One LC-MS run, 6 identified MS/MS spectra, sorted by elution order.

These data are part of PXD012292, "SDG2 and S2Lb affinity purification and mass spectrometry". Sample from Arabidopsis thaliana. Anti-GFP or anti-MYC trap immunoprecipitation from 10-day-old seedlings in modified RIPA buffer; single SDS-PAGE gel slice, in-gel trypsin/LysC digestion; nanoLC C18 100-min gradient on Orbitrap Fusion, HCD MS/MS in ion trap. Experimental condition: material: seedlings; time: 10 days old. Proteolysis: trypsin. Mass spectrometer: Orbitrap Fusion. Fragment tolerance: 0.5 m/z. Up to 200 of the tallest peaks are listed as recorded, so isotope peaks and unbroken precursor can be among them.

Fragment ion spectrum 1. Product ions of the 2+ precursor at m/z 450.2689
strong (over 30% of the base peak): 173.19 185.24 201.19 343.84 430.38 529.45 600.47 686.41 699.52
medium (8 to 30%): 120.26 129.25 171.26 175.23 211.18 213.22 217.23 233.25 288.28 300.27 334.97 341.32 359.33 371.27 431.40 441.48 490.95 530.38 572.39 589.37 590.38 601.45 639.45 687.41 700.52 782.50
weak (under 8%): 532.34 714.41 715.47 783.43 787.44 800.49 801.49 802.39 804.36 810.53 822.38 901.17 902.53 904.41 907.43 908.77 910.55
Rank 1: AEVAVALAR (0.99)
PTMs: none
Elemental formula: C39H70N12O12
Share of listed intensity explained: 47%
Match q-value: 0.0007
Peak annotations: y_1+ 175.23, y_3+ 359.33, y_4+ 430.38, y_5+ 529.45, y_6+ 600.47, y_7+ 699.52, b_2+ 201.19, b_3+ 300.27, b_4+ 371.27, y_3-H2O+ 341.32, y_8-H2O+ 810.53, a_2+ 173.19, prec-H2O++ 441.48, y_4+ 13C 431.40, y_5+ 13C 530.38, y_6+ 13C 601.45, y_7+ 13C 700.52

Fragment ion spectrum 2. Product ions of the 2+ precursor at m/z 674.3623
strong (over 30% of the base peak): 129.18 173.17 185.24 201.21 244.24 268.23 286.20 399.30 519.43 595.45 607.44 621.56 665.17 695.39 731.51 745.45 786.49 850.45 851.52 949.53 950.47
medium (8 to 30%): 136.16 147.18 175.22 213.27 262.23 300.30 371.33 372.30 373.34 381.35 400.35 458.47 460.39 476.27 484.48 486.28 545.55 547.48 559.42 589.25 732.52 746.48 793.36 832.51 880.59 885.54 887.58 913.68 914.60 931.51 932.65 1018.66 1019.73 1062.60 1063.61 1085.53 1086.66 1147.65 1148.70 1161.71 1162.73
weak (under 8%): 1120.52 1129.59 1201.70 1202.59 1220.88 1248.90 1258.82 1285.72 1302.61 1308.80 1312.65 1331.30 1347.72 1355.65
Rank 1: VSVLVGSVM[Oxidation]SEPK (0.99)
PTMs: oxidation on M9
Elemental formula: C58H102N14O20S
Share of listed intensity explained: 47%
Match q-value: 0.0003
Peak annotations: y_1+ 147.18, y_2+ 244.24, y_3+ 373.34, y_4+ 460.39, y_5+ 607.44, y_7+ 793.36, y_8+ 850.45, y_9+ 949.53, y_10+ 1062.60, y_11+ 1161.71, y_12+ 1248.90, b_3+ 286.20, b_4+ 399.30, b_12+ 1201.70, y_1-H2O+ 129.18, y_5-H2O+ 589.25, y_8-H2O+ 832.51, y_9-H2O+ 931.51, b_3-H2O+ 268.23, b_4-H2O+ 381.35, a_4+ 371.33, prec-H2O++ 665.17, b_4+ 13C 400.35, y_8+ 13C 851.52, y_9-H2O+ 13C 932.65, y_9+ 13C 950.47, y_10+ 13C 1063.61

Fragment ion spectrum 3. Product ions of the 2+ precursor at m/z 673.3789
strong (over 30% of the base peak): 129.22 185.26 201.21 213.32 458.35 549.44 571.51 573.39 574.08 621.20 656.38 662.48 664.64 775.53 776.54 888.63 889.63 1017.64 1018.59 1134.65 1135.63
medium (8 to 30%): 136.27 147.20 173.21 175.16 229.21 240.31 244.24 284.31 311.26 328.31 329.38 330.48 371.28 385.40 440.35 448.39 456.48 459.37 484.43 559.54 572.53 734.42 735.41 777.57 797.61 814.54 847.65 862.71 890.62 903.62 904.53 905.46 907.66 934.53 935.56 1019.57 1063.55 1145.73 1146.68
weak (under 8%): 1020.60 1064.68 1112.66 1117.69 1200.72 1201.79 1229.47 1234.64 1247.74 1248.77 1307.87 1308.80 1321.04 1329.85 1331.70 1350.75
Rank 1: AEKEIIITWSR (0.99)
PTMs: none
Elemental formula: C61H100N16O18
Share of listed intensity explained: 45%
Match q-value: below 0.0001
Peak annotations: y_1+ 175.16, y_3+ 448.39, y_4+ 549.44, y_5+ 662.48, y_6+ 775.53, y_7+ 888.63, y_8+ 1017.64, y_9+ 1145.73, y_9++ 573.39, b_2+ 201.21, b_3+ 329.38, b_4+ 458.35, b_5+ 571.51, b_7+ 797.61, y_2-H2O+ 244.24, b_3-H2O+ 311.26, b_4-H2O+ 440.35, a_2+ 173.21, prec-H2O++ 664.64, b_4+ 13C 459.37, b_5+ 13C 572.53, y_6+ 13C 776.54, y_7+ 13C 889.63, y_9+ 13C 1146.68

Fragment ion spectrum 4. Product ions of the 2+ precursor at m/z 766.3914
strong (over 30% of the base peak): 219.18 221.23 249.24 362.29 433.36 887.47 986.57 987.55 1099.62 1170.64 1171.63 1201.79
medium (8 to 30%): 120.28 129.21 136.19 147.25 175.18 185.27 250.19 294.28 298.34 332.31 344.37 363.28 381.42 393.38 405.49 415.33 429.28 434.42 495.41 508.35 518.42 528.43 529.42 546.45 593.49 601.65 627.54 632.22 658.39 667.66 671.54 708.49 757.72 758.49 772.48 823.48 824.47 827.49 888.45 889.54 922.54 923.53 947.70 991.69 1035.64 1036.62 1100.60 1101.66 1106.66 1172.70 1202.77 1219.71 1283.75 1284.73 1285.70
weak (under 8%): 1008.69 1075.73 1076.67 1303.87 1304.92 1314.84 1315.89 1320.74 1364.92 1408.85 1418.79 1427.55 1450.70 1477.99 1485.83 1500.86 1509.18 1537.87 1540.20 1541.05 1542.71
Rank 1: TFLALVDTYDVM[Oxidation]K (0.99)
PTMs: oxidation on M12
Elemental formula: C70H110N14O22S
Share of listed intensity explained: 60%
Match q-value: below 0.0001
Peak annotations: y_1+ 147.25, y_2+ 294.28, y_3+ 393.38, y_4+ 508.35, y_5+ 671.54, y_6+ 772.48, y_7+ 887.47, y_8+ 986.57, y_9+ 1099.62, y_10+ 1170.64, y_11+ 1283.75, b_2+ 249.24, b_3+ 362.29, b_4+ 433.36, b_5+ 546.45, y_1-H2O+ 129.21, b_3-H2O+ 344.37, b_4-H2O+ 415.33, b_5-H2O+ 528.43, b_6-H2O+ 627.54, a_2+ 221.23, a_5+ 518.42, prec-H2O++ 757.72, imm. F 120.28, imm. Y 136.19, b_3+ 13C 363.28, b_4+ 13C 434.42, y_7+ 13C 888.45, y_8+ 13C 987.55, y_9+ 13C 1100.60, y_10+ 13C 1171.63, y_11+ 13C 1284.73

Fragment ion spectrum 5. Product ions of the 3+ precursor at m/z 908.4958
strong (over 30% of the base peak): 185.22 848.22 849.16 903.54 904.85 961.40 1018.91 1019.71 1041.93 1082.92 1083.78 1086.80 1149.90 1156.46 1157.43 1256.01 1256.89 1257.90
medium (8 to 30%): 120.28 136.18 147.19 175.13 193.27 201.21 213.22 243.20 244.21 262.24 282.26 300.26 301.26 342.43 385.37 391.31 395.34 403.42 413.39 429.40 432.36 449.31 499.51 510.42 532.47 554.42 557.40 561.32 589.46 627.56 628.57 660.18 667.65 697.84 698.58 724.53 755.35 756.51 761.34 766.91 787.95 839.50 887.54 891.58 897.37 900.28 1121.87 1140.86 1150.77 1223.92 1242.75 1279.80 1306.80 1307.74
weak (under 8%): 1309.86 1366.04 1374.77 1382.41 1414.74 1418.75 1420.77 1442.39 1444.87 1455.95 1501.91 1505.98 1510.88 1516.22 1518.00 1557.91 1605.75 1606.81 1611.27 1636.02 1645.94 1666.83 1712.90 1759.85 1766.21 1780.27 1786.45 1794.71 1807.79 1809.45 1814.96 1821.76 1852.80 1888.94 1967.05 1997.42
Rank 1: LVSLFQDLLGENPAIRPINTEGAQK (0.99)
PTMs: none
Elemental formula: C121H199N33O38
Share of listed intensity explained: 40%
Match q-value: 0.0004
Peak annotations: y_1+ 147.19, y_4+ 403.42, y_10++ 557.40, y_13++ 697.84, y_14++ 755.35, y_16++ 848.22, y_17++ 904.85, y_18++ 961.40, y_19++ 1018.91, y_20++ 1082.92, y_21++ 1156.46, y_23++ 1256.01, b_2+ 213.22, b_3+ 300.26, b_4+ 413.39, b_10+ 1086.80, b_3-H2O+ 282.26, b_4-H2O+ 395.34, a_2+ 185.22, a_4+ or y_4-H2O+ 385.37, y_5+ or a_5+ 532.47, imm. F 120.28

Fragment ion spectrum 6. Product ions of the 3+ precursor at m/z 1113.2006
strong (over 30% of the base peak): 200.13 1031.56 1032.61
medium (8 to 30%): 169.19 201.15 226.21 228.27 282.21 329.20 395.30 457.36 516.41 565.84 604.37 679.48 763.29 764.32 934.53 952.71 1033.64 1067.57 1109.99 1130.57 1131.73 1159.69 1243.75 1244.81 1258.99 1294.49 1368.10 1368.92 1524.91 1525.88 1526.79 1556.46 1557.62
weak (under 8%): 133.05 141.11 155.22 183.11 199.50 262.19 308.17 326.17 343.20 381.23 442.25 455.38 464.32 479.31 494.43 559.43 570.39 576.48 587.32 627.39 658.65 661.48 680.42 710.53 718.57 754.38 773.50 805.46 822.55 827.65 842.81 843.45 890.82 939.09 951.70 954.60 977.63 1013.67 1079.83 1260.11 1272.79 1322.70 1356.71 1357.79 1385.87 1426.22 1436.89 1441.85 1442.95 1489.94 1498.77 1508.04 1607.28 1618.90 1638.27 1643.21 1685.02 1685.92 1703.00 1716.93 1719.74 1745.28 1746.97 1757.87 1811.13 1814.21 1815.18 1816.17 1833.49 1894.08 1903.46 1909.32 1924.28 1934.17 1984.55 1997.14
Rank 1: NIDNFFAENEQLAFC[Carbamidomethyl]PAIIVPGIHYSDDK (0.99)
PTMs: carbamidomethylation on C15
Elemental formula: C151H221N37O47S
Share of listed intensity explained: 53%
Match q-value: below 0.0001
Peak annotations: y_2+ 262.19, y_4+ 464.32, y_5+ 627.39, y_8+ 934.53, y_9+ 1031.56, y_9++ 516.41, y_10+ 1130.57, y_10++ 565.84, y_11+ 1243.75, y_14+ 1524.91, y_14++ 763.29, y_15+ 1685.02, y_22++ 1258.99, y_23++ 1294.49, y_24++ 1368.10, b_2+ 228.27, b_3+ 343.20, b_4+ 457.36, b_5+ 604.37, b_7+ 822.55, b_11+ 1322.70, b_14++ 827.65, b_3-NH3+ 326.17, b_5-NH3+ 587.32, b_7-NH3+ 805.46, a_2+ 200.13, y_9+ 13C 1032.61, y_10+ 13C 1131.73, y_11+ 13C 1244.81, y_14+ 13C 1525.88, y_15+ 13C 1685.92